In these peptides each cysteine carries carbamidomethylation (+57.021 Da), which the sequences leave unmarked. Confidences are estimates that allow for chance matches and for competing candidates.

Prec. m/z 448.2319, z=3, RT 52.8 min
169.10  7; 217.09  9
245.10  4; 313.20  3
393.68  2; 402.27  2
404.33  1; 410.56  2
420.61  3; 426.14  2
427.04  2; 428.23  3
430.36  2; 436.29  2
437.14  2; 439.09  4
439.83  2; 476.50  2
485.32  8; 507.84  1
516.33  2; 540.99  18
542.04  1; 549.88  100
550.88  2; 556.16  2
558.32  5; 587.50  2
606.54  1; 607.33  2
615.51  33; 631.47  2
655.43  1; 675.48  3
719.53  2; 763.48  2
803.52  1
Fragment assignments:
mz,ion
549.88,y9 2+
615.51,y10 2+
540.99,y9-H2O 2+
217.09,a2
485.32,y8 2+
245.10,b2
420.61,y7 2+
Peptide candidates:
* LMEESFEGVK[Label:13C(6)15N(2)]R[Label:13C(6)15N(4)] (confident, 98%)
Mods: a heavy SILAC label on K10 and a heavy SILAC label on R11
Calculated monoisotopic mass: 1341.6718 Da
Intensity explained: 72%
Bond coverage: 4 of 10
Taxon: Staphylococcus aureus
Neutral mass: 1341.674 Da

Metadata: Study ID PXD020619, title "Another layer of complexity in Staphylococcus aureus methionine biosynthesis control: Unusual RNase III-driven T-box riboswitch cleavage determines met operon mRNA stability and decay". The biological material was derived from Staphylococcus aureus subsp. aureus str. Newman. Digestion was done with trypsin. Peptide fragmentation: CID. Fragment tolerance: 0.5 m/z.